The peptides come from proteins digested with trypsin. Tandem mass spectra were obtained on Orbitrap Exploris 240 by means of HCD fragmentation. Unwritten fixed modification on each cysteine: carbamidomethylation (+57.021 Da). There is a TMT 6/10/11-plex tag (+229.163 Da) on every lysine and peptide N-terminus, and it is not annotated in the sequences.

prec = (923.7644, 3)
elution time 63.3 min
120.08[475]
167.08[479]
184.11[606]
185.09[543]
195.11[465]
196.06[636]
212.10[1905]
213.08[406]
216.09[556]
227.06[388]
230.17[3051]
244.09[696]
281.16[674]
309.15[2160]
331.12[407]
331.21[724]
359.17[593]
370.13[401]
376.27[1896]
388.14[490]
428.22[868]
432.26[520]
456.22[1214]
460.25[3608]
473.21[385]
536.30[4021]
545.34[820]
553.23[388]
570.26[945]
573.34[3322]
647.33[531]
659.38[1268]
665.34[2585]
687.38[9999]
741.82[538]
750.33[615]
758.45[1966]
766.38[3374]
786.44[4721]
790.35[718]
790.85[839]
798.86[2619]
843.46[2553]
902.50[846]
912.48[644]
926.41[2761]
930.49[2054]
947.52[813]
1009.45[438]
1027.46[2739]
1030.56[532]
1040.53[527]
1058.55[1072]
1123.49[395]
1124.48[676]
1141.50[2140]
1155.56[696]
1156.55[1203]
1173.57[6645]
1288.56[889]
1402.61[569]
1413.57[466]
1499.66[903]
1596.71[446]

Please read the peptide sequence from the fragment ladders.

The precursor appears at m/z 923.7644 with charge 3+; its neutral mass is 2768.271 Da.

Series: y; read from: C-terminus; start: water plus a proton (19.018):
y1 376.27: +357.25 = K(+229.16)
y2 536.30: +160.03 = C(+57.02)
y3 665.34: +129.04 = E
y4 766.38: +101.04 = T
y5 926.41: +160.03 = C(+57.02)
y6 1027.46: +101.05 = T
y7 1141.50: +114.04 = N
y8 1288.56: +147.06 = F
y9 1402.61: +114.05 = N
y10 1499.66: +97.05 = P
y11 1596.71: +97.05 = P
Whole peptide (MH+) minus the last y ion: 1172.57 = a gap, not read here

b series | from N-terminus | start H+ (1.007):
b1 331.21: +330.20 = T with the terminal +229.16
b2 460.25: +129.04 = E
b3 573.34: +113.09 = L/I
b4 687.38: +114.04 = N
b5 786.44: +99.06 = V
b6 843.46: +57.02 = G
b7 930.49: +87.03 = S
b8 1058.55: +128.06 = Q
b9 1173.57: +115.02 = D

The match is TELNVGSQDPPNFNTCTECK (calculated mass 2768.315 Da). Note that the steps do not separate L from I.

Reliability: firm
Fragment assignments: 120.08 (immonium F), 184.11 (int(PN-CO)), 185.09 (int(DP-CO)), 195.11 (int(PP)), 212.10 (int(PN)), 213.08 (int(DP)), 216.09 (int(SQ)), 230.17 (intact tag), 244.09 (int(QD)), 309.15 (int(PPN)), 331.12 (int(SQD)), 331.21 (b1), 359.17 (int(PNF)), 376.27 (y1), 388.14 (int(GSQD)), 432.26 (a2), 456.22 (int(PPNF)), 460.25 (b2), 473.21 (int(PNFN)), 536.30 (y2), 545.34 (a3), 570.26 (int(PPNFN)), 573.34 (b3), 647.33 (y3-H2O), 659.38 (a4), 665.34 (y3), 687.38 (b4), 741.82 (y10-NH3^2+), 750.33 (y10^2+), 758.45 (a5), 766.38 (y4), 786.44 (b5), 790.35 (y11-NH3^2+), 790.85 (y11-NH3^2+ 13C), 798.86 (y11^2+), 843.46 (b6), 902.50 (a7), 912.48 (b7-H2O), 926.41 (y5), 930.49 (b7), 1009.45 (y6-H2O), 1027.46 (y6), 1030.56 (a8), 1040.53 (b8-H2O), 1058.55 (b8), 1123.49 (y7-H2O), 1124.48 (y7-NH3), 1141.50 (y7), 1155.56 (b9-H2O), 1156.55 (b9-NH3), 1173.57 (b9), 1288.56 (y8), 1402.61 (y9), 1499.66 (y10), 1596.71 (y11)